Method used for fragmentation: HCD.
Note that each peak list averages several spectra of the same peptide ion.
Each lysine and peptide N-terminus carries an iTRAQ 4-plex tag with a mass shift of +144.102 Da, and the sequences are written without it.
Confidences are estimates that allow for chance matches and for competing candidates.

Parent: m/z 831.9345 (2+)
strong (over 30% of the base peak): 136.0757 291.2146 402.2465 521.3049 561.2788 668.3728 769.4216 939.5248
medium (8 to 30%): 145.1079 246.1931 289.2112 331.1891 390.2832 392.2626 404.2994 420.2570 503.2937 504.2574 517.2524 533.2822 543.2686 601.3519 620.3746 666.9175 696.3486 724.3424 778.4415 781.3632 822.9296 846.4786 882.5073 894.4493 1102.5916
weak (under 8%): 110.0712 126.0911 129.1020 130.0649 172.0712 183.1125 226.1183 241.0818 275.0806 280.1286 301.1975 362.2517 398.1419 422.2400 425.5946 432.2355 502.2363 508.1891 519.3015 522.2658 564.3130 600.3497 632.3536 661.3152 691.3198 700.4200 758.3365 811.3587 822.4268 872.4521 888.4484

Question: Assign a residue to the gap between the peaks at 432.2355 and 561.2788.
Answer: The two peaks differ by 129.0433; this matches glutamate (E), residue mass 129.0426.

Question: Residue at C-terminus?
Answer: That is lysine (K).

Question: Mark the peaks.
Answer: {"291.2146": "y1 +K", "420.2570": "y2 +E", "521.3049": "y3 +T", "668.3728": "y4 +F", "769.4216": "y5 +T", "882.5073": "y6 +L", "939.5248": "y7 +G", "1102.5916": "y8 +Y", "331.1891": "b1 +W", "432.2355": "b2 +T", "561.2788": "b3 +E", "724.3424": "b4 +Y", "781.3632": "b5 +G", "894.4493": "b6 +L", "402.2465": "y2-H2O", "503.2937": "y3-H2O", "543.2686": "b3-H2O", "533.2822": "a3", "696.3486": "a4", "822.9296": "precursor-H2O 2+", "136.0757": "Y immonium", "145.1079": "intact tag"}

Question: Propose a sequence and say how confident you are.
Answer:
1. WTEYGLTFTEK (99%)

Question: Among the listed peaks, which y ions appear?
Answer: y1, y2, y3, y4, y5, y6, y7 and y8.

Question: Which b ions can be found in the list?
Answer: b1, b2, b3, b4, b5 and b6.

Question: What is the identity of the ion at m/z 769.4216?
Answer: Ion: y5. m/z: 769.4216. Corresponds to the last 5 residues (TFTEK), charge 1+.